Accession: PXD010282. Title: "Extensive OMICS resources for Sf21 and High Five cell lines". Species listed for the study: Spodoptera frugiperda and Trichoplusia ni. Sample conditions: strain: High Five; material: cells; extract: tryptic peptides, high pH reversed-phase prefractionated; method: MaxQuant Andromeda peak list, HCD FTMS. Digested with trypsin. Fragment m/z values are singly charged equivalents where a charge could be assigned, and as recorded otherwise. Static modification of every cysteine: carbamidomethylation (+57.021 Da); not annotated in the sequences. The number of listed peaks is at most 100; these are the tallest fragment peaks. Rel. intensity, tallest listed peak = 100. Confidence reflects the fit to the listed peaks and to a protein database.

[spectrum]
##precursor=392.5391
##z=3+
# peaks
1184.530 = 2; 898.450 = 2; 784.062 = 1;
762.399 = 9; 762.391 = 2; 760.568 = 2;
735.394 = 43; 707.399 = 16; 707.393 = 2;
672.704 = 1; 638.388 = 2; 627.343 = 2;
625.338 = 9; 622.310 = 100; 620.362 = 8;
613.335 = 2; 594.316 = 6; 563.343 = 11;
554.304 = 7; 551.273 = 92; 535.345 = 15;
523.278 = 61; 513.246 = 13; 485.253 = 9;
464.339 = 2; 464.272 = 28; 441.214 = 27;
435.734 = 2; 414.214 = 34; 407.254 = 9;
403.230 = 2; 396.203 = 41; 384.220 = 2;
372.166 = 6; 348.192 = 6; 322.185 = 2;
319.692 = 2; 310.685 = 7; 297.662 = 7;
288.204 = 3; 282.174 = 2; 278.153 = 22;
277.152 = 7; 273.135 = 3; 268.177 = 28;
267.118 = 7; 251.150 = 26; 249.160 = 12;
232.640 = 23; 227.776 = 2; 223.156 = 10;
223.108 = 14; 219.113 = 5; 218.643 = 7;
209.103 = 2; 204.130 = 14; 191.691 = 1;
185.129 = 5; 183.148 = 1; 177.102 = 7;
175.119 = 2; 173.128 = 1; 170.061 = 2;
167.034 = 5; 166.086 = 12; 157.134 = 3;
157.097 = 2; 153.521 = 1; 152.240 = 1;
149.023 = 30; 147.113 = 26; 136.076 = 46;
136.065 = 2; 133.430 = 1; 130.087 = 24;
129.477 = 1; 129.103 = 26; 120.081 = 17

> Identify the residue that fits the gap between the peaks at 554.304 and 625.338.
The interval measures 71.034 and matches alanine (A), residue mass 71.037.

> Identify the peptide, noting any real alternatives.
HLYHALYMK
How sure: firm

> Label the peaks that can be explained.
129.10: y1-H2O, 130.09: y1-NH3, 136.08: imm Y, 147.11: y1, 157.13: int. AL-CO, 185.13: int. AL, 209.10: int. HA, 223.16: a2, 251.15: b2, 278.15: y2, 322.19: int. HAL, 348.19: int. ALY, 372.17: int. YHA, 396.20: b3-H2O, 414.21: b3, 441.21: y3, 485.25: int. LYHA, 523.28: a4, 551.27: b4, 554.30: y4, 594.32: a5, 622.31: b5, 625.34: y5, 707.40: a6, 735.39: b6, 762.40: y6, 898.45: b7

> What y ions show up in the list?
y1, y2, y3, y4, y5 and y6.

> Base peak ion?
Peak m/z 622.310 -> b5: the first 5 residues (HLYHA), charge 1+.